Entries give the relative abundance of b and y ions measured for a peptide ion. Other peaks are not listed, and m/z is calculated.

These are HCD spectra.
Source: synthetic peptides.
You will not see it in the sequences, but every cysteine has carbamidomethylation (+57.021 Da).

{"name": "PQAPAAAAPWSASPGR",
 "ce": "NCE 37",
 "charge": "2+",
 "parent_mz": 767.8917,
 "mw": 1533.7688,
 "masses": [175.119,226.119,297.156,329.193,394.208,416.225,429.217,465.246,487.262,536.283,574.294,607.320,760.374,857.426,928.464,999.501,1070.538,1141.575,1238.628,1309.665,1437.723],
 "heights": [4,100,46,11,3,6,2,4,4,3,7,2,4,61,23,26,18,14,95,32,2],
 "label": ["y1+","b2+","b3+","y3+","b4+","y4+","y8++","b5+","y5+","b6+","y6+","b7+","y7+","y8+","y9+","y10+","y11+","y12+","y13+","y14+","y15+"]}

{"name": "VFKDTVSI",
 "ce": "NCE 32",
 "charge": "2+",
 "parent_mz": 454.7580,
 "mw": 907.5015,
 "masses": [132.102,219.134,247.144,318.202,375.239,389.211,490.266,534.277,591.314,662.372,690.382,777.414,809.440],
 "heights": [80,100,11,1,3,2,17,2,40,57,19,11,28],
 "label": ["y1+","y2+","b2+","y3+","b3+","b7++","b4+","y5+","b5+","y6+","b6+","b7+","y7+"]}

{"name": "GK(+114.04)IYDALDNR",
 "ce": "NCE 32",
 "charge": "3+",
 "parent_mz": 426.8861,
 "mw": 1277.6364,
 "masses": [175.119,259.140,289.162,300.167,404.189,413.251,517.273,576.314,588.310,691.341,703.337,762.378,866.400],
 "heights": [15,4,100,20,84,23,42,4,32,6,29,9,5],
 "label": ["y1+","y4++","y2+","b2+","y3+","b3+","y4+","b4+","y5+","b5+","y6+","b6+","y7+"]}

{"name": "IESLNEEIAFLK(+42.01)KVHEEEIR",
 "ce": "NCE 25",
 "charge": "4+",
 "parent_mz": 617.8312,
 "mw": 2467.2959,
 "masses": [243.134,288.203,330.166,406.698,490.609,514.288,520.280,551.982,594.996,605.333,638.011,661.875,675.331,676.025,686.336,713.720,735.409,742.730,770.928,785.745,812.390,815.378,827.470,891.991,911.458,956.512,1013.534],
 "heights": [32,5,3,1,3,4,1,2,1,6,2,7,2,17,2,8,16,100,24,24,2,4,11,7,1,5,10],
 "label": ["b2+","y2+","b3+","y6++","y11+++","y12+++","y8++","y13+++","y14+++","y9++","y15+++","y10++","y5+","y16+++","b6+","y17+++","y11++","y18+++","y12++","y19+++","y6+","b7+","y13++","y14++","y7+","y15++","y16++"]}

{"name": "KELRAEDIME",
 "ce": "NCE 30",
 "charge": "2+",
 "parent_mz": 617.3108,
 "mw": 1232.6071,
 "masses": [148.060,258.145,279.101,364.208,371.229,392.185,421.722,478.264,527.330,543.784,598.367,727.410,842.437,863.393,955.521,976.477,1086.561,1105.519],
 "heights": [64,2,71,3,3,5,76,72,4,59,3,10,80,3,100,14,29,19],
 "label": ["y1+","b2+","y2+","b6++","b3+","y3+","b7++","b8++","b4+","b9++","b5+","b6+","b7+","y7+","b8+","y8+","b9+","y9+"]}

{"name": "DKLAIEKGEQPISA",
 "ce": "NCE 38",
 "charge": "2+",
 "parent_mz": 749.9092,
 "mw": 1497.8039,
 "masses": [177.087,244.129,290.171,357.213,387.224,428.250,541.334,605.327,628.348,670.377,701.346,798.472,829.441,855.493,958.484,984.536,1071.568,1112.595,1142.605],
 "heights": [47,100,8,82,36,74,24,3,11,9,3,8,6,9,3,8,3,14,3],
 "label": ["y2+","b2+","y3+","b3+","y4+","b4+","b5+","b11++","y12++","b6+","y7+","b7+","y8+","b8+","y9+","b9+","y10+","b10+","y11+"]}

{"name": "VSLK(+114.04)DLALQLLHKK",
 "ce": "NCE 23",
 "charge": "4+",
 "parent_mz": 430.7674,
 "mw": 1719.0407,
 "masses": [147.113,187.108,271.668,275.208,293.864,317.543,329.182,355.238,383.750,385.724,412.267,421.243,440.292,474.293,475.811,511.987,525.351,532.353,540.998,542.330,589.866,638.435,657.357,710.935,766.493,767.477,770.441,841.478,879.577],
 "heights": [3,12,12,2,2,5,6,5,7,8,6,3,47,9,100,41,4,18,65,3,35,7,10,8,4,2,5,3,1],
 "label": ["y1+","b2+","b4++","y2+","y7+++","y8+++","b5++","y9+++","y6++","b6++","y3+","b7++","y7++","y11+++","y8++","y12+++","y4+","y9++","y13+++","b4+","y10++","y5+","b5+","y11++","y6+","y12++","b6+","b7+","y7+"]}

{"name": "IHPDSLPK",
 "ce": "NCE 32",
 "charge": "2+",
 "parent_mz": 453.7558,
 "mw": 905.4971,
 "masses": [147.113,244.166,251.150,328.684,357.250,397.214,444.282,550.262,559.309,656.361,663.346],
 "heights": [5,60,82,3,3,29,16,5,3,100,3],
 "label": ["y1+","y2+","b2+","y6++","y3+","y7++","y4+","b5+","y5+","y6+","b6+"]}

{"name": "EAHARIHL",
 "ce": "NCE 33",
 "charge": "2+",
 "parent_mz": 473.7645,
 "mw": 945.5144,
 "masses": [132.102,201.087,269.161,338.146,339.688,373.725,382.245,408.217,409.243,538.346,565.284,609.383,678.368,746.442,815.427],
 "heights": [23,5,32,21,6,100,5,63,24,16,23,93,17,28,13],
 "label": ["y1+","b2+","y2+","b3+","b6++","y6++","y3+","b7++","y7++","y4+","b5+","y5+","b6+","y6+","b7+"]}

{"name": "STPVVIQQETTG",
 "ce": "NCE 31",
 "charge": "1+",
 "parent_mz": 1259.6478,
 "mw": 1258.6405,
 "masses": [286.140,385.208,484.277,535.236,597.361,663.294,725.419,853.478,982.520,1071.568],
 "heights": [9,64,100,20,29,17,13,10,12,10],
 "label": ["b3+","b4+","b5+","y5+","b6+","y6+","b7+","b8+","b9+","y10+"]}

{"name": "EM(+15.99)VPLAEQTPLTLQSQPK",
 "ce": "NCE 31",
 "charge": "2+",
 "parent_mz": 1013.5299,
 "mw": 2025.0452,
 "masses": [147.113,244.166,277.085,376.154,459.256,587.315,700.399,801.446,825.957,1011.583,1112.631,1240.690,1369.732,1440.769,1553.853,1650.906],
 "heights": [4,33,58,14,12,15,18,22,42,100,36,29,42,37,8,42],
 "label": ["y1+","y2+","b2+","b3+","y4+","y5+","y6+","y7+","y15++","y9+","y10+","y11+","y12+","y13+","y14+","y15+"]}

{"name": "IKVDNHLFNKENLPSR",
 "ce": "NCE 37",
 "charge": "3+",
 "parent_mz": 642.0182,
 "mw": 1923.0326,
 "masses": [175.119,242.186,262.151,341.255,354.195,359.204,422.238,456.282,472.288,479.259,552.793,570.325,586.331,609.336,669.862,677.865,707.383,715.373,726.883,734.886,792.400,820.468,841.934,843.468,905.982,957.511,1104.580,1217.664,1354.723],
 "heights": [35,24,8,13,8,85,11,3,27,6,4,3,81,5,7,22,23,73,11,16,23,6,39,36,12,57,100,47,6],
 "label": ["y1+","b2+","y2+","b3+","b6++","y3+","y7++","b4+","y4+","y8++","y9++","b5+","y5+","y10++","b11++","y11++","b6+","y6+","b12++","y12++","y13++","b7+","y14++","y7+","y15++","y8+","y9+","y10+","y11+"]}

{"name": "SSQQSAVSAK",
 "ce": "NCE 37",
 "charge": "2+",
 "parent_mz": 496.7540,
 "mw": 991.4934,
 "masses": [147.113,175.071,218.150,303.130,305.182,404.250,475.287,562.320,690.378,818.437],
 "heights": [56,32,36,5,100,34,26,83,42,8],
 "label": ["y1+","b2+","y2+","b3+","y3+","y4+","y5+","y6+","y7+","y8+"]}

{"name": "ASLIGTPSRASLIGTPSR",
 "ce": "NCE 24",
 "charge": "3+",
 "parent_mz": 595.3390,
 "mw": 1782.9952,
 "masses": [159.076,272.160,359.204,385.245,442.266,460.251,517.273,521.288,543.314,577.830,621.352,630.357,634.372,671.875,700.386,756.928,813.470,1154.653],
 "heights": [2,11,2,9,2,2,13,1,2,2,23,5,1,14,100,32,4,2],
 "label": ["b2+","b3+","y3+","b4+","b5+","y4+","y5+","b11++","b6+","b12++","y12++","y6+","b13++","y13++","y14++","y15++","y16++","b12+"]}